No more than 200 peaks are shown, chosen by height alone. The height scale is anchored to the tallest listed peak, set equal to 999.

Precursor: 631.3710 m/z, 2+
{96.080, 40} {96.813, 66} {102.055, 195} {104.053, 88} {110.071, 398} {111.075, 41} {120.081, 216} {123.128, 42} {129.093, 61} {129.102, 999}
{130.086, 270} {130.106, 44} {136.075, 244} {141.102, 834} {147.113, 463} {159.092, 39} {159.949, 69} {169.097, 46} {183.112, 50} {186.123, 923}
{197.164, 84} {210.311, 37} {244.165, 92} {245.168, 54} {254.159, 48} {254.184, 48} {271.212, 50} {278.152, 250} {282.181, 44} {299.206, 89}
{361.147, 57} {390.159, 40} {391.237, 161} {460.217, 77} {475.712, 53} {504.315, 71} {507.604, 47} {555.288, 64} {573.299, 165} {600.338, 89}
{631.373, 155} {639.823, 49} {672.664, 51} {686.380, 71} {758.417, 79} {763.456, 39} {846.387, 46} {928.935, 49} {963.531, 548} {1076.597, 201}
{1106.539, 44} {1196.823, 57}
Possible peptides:
1. [+57.0215]-KLSSWVLLMK, 65%
2. K[+57.0215]LSSWVLLMK, 25%
The peaks do not settle the modification site.
Measured neutral mass: 1260.727 Da
Annotated peaks, assuming the first: 147.11 is y1+, 278.15 is y2+, 391.24 is y3+, 504.32 is y4+, 963.53 is y8+, 186.12 is b1+, 299.21 is b2+, 758.42 is b6+, 129.10 is y1-H2O+, 130.09 is y1-NH3+, 282.18 is b2-NH3+, 271.21 is a2+, 631.37 is p++, 361.15 is int. SSW, 460.22 is int. SSWV, 104.05 is imm. M, 159.09 is imm. W, 130.11 is y1-H2O+ isotope

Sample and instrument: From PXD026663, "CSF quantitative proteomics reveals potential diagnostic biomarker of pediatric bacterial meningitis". Source species: Homo sapiens. Recorded for this sample: material: cerebrospinal fluid. Proteins were subjected to digestion with trypsin. Measured on Q Exactive. Charge deconvolution was applied to those fragments whose charge was readable.